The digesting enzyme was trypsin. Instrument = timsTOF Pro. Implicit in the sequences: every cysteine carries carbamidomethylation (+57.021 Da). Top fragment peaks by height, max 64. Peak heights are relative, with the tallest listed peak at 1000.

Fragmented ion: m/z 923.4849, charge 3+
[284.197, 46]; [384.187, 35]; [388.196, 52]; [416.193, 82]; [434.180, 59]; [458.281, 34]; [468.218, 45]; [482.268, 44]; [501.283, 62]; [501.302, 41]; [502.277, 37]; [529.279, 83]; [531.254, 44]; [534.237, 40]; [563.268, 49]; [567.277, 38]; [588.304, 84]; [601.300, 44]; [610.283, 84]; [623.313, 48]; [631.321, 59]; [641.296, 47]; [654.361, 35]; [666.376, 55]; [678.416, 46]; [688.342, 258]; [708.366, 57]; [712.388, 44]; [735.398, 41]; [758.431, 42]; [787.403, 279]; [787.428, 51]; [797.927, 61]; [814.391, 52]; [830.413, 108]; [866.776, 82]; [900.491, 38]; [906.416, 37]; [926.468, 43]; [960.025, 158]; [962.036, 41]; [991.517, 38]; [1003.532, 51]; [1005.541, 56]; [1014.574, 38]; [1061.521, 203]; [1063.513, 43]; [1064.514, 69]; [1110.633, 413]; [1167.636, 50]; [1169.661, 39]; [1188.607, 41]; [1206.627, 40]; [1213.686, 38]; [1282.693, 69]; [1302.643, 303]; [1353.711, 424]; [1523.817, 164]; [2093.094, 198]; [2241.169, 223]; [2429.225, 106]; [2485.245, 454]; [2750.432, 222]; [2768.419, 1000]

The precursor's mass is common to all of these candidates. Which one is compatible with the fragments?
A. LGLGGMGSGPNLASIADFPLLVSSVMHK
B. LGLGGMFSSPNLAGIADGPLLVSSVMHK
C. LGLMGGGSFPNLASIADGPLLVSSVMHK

LGLGGMFSSPNLAGIADGPLLVSSVMHK, candidate B.

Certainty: 99%
Annotated peaks: y5 at 601.30 | y6 at 688.34 | y7 at 787.40 | y8 at 900.49 | y10 at 1110.63 | y11 at 1167.64 | y12 at 1282.69 | y13 at 1353.71 | y15 at 1523.82 | y16^2+ at 797.93 | y19^2+ at 960.03 | y20^2+ at 1003.53 | y21 at 2093.09 | y26^3+ at 866.78 | b3 at 284.20 | b6 at 529.28 | b11 at 1061.52 | b14 at 1302.64 | b26 at 2485.25 | a6 at 501.28 | parent at 2768.42